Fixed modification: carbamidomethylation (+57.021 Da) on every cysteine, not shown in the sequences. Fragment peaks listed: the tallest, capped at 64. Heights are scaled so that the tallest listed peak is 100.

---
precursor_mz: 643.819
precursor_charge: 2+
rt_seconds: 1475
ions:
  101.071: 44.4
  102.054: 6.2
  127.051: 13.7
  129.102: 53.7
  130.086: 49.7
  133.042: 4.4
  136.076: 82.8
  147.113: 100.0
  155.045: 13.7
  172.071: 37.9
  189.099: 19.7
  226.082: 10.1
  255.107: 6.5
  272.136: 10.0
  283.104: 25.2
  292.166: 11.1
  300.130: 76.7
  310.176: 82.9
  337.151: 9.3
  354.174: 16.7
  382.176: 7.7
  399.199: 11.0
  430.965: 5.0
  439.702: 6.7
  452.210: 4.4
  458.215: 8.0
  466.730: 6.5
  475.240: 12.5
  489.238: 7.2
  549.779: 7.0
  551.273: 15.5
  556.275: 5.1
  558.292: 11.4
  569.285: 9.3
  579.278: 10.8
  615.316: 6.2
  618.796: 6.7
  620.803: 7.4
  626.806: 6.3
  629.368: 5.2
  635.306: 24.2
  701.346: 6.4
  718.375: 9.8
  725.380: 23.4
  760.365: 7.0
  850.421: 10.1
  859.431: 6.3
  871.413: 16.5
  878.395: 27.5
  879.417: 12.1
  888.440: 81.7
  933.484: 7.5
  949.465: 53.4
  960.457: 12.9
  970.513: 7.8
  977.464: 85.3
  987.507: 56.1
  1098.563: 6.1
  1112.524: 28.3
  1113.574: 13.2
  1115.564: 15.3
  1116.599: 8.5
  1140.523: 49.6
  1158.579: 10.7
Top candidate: GNQVYRCVYK
Posterior probability: 0.99
Chemical formula: C56H87N17O16S | Calculated monoisotopic mass: 1285.6237 Da | Explained intensity: 78% | Backbone bonds with an ion: 9 of 9 | From protein: Filamin-B (FLNB, O75369) | Organism: Homo sapiens | Stretches of unproven order: none
What each peak is:
ion	m/z
imm. Q	101.071
y1-H2O	129.102
y1-NH3	130.086
imm. C(cam)	133.042
imm. Y	136.076
y1	147.113
b2-NH3	155.045
b2	172.071
a3	272.136
b3-NH3	283.104
y2-H2O	292.166
b3	300.130
y2	310.176
b4-NH3	382.176
b4	399.199
b7^2+	439.702
b8^2+	489.238
y8-NH3^2+	549.779
y8^2+	558.292
y4	569.285
y9^2+	615.316
p-NH3^2+	635.306
b6-NH3	701.346
b6	718.375
y5	725.380
y6-NH3	871.413
b7	878.395
y6	888.440
a8	949.465
b8	977.464
y7	987.507
y8	1115.564
b9	1140.523

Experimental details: The sample material stems from Homo sapiens. Proteolysis was carried out with trypsin. The spectra were recorded with HCD fragmentation.